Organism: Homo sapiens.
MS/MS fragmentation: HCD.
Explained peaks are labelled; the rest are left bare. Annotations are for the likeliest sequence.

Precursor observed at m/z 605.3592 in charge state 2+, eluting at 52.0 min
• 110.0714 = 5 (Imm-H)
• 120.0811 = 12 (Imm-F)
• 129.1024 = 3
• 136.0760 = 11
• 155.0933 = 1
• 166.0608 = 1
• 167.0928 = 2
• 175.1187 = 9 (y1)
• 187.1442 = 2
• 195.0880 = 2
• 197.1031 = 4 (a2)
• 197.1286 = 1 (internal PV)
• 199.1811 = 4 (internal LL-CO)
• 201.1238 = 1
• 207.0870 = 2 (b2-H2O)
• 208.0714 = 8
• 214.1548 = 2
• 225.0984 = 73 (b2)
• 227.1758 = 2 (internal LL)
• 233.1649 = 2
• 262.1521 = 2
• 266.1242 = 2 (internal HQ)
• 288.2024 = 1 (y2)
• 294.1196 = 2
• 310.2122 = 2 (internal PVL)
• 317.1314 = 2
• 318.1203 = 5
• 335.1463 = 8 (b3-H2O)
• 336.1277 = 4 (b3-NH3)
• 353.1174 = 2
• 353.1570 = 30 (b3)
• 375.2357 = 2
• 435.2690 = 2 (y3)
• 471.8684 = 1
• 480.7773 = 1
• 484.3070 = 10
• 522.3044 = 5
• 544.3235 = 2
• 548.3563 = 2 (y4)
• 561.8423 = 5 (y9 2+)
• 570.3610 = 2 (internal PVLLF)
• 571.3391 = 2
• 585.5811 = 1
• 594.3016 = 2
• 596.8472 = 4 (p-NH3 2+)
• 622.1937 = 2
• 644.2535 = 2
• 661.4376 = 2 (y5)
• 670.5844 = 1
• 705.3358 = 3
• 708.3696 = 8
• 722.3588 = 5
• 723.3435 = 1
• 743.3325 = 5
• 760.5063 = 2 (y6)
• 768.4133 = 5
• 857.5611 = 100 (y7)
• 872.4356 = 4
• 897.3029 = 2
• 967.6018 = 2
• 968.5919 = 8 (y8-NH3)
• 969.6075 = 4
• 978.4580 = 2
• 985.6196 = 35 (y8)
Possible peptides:
  SHQPVLLFLR - 99%
Modified residues: none | Error: +0.7 ppm | Backbone bonds with an ion: 9 of 9 | Source protein: Sorting nexin-24 (SNX24, Q9Y343) | Protein positions: 129-138 | Organism: Homo sapiens | Stretches of unproven order: none